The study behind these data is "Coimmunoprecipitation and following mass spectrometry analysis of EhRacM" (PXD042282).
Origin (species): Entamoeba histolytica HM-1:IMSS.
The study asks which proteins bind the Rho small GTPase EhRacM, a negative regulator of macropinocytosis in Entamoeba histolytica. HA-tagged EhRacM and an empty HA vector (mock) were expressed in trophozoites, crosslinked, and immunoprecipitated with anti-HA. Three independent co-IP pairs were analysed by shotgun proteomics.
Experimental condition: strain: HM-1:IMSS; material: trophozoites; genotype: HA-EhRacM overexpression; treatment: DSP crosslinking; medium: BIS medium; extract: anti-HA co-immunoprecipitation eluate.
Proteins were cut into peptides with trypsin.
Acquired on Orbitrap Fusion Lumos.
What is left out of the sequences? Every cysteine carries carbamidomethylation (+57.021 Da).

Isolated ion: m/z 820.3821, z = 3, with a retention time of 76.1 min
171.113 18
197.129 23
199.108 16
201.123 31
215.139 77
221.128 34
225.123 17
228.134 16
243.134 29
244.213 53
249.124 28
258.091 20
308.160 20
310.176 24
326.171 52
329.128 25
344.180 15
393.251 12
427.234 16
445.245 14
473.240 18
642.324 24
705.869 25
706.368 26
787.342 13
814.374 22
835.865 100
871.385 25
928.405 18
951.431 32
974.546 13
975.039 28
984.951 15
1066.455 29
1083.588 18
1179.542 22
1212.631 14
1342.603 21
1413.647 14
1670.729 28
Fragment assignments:
mz,ion
215.14,a(2)
221.13,TF-CO internal
225.12,b(2)-H2O
228.13,LN internal
243.13,b(2)
249.12,TF internal
258.09,PC internal
310.18,y(2)
326.17,b(3)-H2O
329.13,APC internal
344.18,b(3)
473.24,b(4)-H2O
642.32,y(5)
787.34,y(13)(2+)
814.37,y(7)
835.87,y(14)(2+)
871.39,y(15)(2+)
928.41,y(16)(2+)
951.43,y(8)
984.95,y(17)(2+)
1066.46,y(9)
1179.54,y(10)
1342.60,y(11)
1413.65,y(12)
1670.73,y(14)
Plausible peptides:
1) ELTFLNAPCAYIDHGDFGQYK (prob. 0.99)
Modified residues: only the fixed ones
Molecular formula: C112H159N27O34S
Calculated monoisotopic mass: 2458.1263 Da
Mass error: -0.8 ppm
Matched intensity: 69%
Bonds covered: 15 of 20
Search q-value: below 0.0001
Taxon: Entamoeba histolytica
Residues whose order the peaks leave open: E1-L2, G15-D16, F17-Q19, Y20-K21